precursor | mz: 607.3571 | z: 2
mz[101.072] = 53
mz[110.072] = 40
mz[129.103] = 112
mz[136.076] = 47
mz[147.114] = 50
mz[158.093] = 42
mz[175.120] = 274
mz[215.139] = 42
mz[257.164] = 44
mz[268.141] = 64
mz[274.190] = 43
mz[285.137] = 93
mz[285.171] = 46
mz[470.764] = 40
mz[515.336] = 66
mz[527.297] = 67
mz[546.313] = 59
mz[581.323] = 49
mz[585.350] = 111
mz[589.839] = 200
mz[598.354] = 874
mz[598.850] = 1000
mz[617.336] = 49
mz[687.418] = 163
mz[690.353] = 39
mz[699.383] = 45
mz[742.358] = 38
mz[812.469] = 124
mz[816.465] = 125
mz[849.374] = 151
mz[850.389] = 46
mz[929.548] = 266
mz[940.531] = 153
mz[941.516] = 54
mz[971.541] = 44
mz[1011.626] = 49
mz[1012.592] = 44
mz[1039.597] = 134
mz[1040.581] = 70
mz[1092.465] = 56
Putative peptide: QRLETALQVR, near certain
Chemical formula: C51H92N18O16; Theoretical neutral mass: 1212.6939 Da; Share of listed intensity explained: 72%; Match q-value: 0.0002
Annotated peaks: 598.850 = p-NH3++ | 598.354 = p-H2O++ | 175.120 = y(1) | 929.548 = y(8) | 687.418 = y(6) | 940.531 = b(8) | 1039.597 = b(9) | 816.465 = y(7) | 812.469 = b(7) | 527.297 = b(4) | 515.336 = y(4) | 268.141 = b(2)-NH3 | 101.072 = a(1) | 285.171 = b(2) | 699.383 = b(6) | 257.164 = y(2)-NH3 | 274.190 = y(2) | 158.093 = y(1)-NH3 | 470.764 = b(8)++

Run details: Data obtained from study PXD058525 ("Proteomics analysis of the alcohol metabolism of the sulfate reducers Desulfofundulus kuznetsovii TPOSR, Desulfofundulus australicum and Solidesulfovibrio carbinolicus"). Sample conditions: material: cells; genotype: wild type; treatment: electron donor: ethanol; dose: 20 mM; medium: sulfate basal medium with cobalt and vitamin B12; time: mid-exponential phase. The sample was digested using trypsin. These are HCD spectra acquired on Orbitrap Exploris 480.